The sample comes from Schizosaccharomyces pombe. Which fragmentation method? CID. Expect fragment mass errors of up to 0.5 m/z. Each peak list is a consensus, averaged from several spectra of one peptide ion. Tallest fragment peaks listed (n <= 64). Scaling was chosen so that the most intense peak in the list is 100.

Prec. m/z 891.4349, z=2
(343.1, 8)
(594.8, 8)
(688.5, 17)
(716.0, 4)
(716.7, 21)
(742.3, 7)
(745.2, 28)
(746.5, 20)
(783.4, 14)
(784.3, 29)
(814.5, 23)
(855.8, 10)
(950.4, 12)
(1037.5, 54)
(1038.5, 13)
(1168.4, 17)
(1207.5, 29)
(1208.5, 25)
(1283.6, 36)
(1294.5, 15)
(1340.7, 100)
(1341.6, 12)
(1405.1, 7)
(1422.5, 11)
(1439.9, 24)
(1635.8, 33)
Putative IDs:
* DVQVGDMSDFISDLLK | 99%
Chemical formula: C77H124N18O28S
Monoisotopic mass: 1780.8553 Da
Intensity explained: 84%
Cleavages seen: 11 of 15
Order taken from the database: D1-V2, D9-F10, D13-L15
Peaks accounted for: y6 at 688.5 | y8 at 950.4 | y9 at 1037.5 | y10 at 1168.4 | y11 at 1283.6 | y12 at 1340.7 | y13 at 1439.9 | y14²⁺ at 784.3 | b3 at 343.1 | b7 at 745.2 | b11 at 1207.5 | b12 at 1294.5 | b15 at 1635.8 | y13-NH3 at 1422.5 | b8-H2O at 814.5 | y9 M+1 at 1038.5 | b11 M+1 at 1208.5 | y12 M+1 at 1341.6